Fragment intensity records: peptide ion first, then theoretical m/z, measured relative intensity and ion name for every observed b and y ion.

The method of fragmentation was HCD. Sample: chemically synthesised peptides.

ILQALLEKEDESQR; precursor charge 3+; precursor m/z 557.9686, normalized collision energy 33
BEGIN PEAKS
659.336: 1000 = y11^2+
723.365: 966 = y12^2+
779.907: 712 = y13^2+
227.175: 678 = b2
763.322: 644 = y6
623.817: 593 = y10^2+
567.275: 559 = y9^2+
891.417: 559 = y7
1020.459: 542 = y8
519.252: 424 = y4
634.279: 407 = y5
446.212: 356 = y7^2+
1133.543: 356 = y9
390.210: 305 = y3
510.733: 271 = y8^2+
426.271: 203 = b4
355.234: 186 = b3
175.119: 169 = y1
1246.627: 119 = y10
1317.664: 68 = y11
303.178: 51 = y2
539.355: 34 = b5
END PEAKS

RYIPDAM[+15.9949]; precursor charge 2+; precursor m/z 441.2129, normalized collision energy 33
BEGIN PEAKS
645.336: 1000 = b5
166.053: 510 = y1
433.256: 430 = b3
716.373: 220 = b6
237.090: 190 = y2
320.172: 150 = b2
449.170: 120 = y4
352.117: 20 = y3
530.309: 20 = b4
END PEAKS

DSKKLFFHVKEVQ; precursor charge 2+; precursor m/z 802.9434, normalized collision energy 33
BEGIN PEAKS
147.076: 1000 = y1
503.282: 690 = y4
729.909: 440 = b12^2+
572.340: 430 = b5
246.145: 340 = y2
739.410: 330 = y6
680.375: 320 = b11^2+
602.351: 240 = y5
1033.547: 230 = y8
459.256: 220 = b4
1102.604: 220 = b9
551.806: 210 = b9^2+
1146.631: 210 = y9
886.478: 190 = y7
502.272: 160 = b8^2+
719.409: 150 = b6
1003.536: 150 = b8
745.430: 140 = y12^2+
331.161: 120 = b3
615.853: 110 = b10^2+
866.477: 90 = b7
1274.726: 90 = y10
637.866: 80 = y10^2+
701.914: 80 = y11^2+
203.066: 50 = b2
1230.699: 50 = b10
1359.742: 50 = b11
375.187: 40 = y3
END PEAKS